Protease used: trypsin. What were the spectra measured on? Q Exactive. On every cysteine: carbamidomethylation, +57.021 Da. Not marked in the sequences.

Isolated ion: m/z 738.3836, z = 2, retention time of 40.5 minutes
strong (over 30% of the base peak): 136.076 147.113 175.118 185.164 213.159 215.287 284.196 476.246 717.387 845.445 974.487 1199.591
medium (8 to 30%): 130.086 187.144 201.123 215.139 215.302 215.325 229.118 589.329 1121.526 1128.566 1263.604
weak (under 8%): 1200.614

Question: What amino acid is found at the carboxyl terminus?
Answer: Arginine, written R.

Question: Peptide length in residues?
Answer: Residue count: 13.

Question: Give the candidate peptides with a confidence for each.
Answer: {"VLAAM[Oxidation]EQQITAER": "almost certain, 99%"}

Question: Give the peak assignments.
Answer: {"175.118": "y1", "185.164": "a2", "187.144": "int IT-CO", "213.159": "b2", "215.139": "int IT", "284.196": "b3", "476.246": "y4", "589.329": "y5", "717.387": "y6", "845.445": "y7", "974.487": "y8", "1121.526": "y9", "1128.566": "y10-CH4SO", "1199.591": "y11-CH4SO", "1263.604": "y11"}

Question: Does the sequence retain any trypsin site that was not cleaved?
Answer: The peptide contains none.